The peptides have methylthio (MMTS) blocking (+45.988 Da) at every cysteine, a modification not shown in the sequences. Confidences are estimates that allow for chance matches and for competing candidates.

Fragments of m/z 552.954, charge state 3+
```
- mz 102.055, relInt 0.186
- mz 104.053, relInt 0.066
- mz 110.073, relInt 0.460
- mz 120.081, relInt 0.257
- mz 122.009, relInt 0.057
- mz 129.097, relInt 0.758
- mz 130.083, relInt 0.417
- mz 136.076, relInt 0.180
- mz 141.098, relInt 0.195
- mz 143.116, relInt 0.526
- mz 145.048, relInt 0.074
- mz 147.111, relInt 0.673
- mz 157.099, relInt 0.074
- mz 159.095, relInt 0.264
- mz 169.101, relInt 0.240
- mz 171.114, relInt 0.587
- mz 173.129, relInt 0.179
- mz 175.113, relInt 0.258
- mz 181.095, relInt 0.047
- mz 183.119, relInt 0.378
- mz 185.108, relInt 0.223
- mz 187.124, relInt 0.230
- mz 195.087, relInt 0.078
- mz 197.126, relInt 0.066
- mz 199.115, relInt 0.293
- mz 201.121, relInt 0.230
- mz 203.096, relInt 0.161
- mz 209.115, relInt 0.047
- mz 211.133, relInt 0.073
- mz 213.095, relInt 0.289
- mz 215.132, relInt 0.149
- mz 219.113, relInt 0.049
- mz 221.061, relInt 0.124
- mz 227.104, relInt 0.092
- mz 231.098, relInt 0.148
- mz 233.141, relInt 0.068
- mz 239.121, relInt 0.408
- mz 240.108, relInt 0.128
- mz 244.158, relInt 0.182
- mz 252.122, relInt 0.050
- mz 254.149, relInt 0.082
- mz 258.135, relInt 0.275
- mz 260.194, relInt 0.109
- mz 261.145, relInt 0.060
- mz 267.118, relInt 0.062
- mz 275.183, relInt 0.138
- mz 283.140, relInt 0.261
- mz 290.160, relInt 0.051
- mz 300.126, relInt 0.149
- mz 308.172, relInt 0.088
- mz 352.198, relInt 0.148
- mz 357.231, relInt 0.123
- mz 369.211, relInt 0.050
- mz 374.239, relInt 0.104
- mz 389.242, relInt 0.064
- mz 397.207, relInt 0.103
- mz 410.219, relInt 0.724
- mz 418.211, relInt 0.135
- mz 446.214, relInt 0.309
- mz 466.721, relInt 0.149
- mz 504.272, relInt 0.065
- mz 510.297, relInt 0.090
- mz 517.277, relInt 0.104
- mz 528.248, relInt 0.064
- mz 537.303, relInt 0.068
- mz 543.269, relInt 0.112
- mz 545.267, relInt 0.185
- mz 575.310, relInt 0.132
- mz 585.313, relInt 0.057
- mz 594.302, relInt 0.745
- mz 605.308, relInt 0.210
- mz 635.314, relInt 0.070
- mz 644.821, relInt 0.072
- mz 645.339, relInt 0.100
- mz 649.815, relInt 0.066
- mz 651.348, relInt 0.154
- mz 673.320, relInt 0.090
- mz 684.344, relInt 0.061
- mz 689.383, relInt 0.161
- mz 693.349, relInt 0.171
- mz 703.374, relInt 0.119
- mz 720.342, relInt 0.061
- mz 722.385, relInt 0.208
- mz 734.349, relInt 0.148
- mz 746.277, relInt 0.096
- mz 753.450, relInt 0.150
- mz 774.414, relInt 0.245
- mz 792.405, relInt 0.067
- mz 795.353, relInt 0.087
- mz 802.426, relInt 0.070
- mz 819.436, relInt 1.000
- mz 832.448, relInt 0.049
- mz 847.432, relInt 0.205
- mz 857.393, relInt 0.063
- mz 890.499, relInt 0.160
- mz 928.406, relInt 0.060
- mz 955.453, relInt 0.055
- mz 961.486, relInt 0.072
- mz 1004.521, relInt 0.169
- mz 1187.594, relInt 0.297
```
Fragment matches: 147.11 y1; 260.19 y2; 575.31 y4; 832.45 y6; 961.49 y7; 1187.59 y9; 594.30 y9 2+; 644.82 y10 2+; 693.35 y11 2+; 201.12 b2; 369.21 b4; 130.08 y1-NH3; 215.13 y3-NH3 2+; 684.34 y11-H2O 2+; 720.34 y12-NH3 2+; 254.15 b3-H2O; 173.13 a2; 102.06 immonium E
Ranked matches:
* ISAPTPEEKEEWIK - 99%
Modified residues: none | Elemental formula: C75H117N17O25 | Intensity explained: 20% | Backbone bonds with an ion: 9 of 13 | Observed mass: 1655.840 Da

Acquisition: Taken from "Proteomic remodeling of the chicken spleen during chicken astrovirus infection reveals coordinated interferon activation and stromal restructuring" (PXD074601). Biological source: Gallus gallus. Protease: trypsin. MS used: Q Exactive.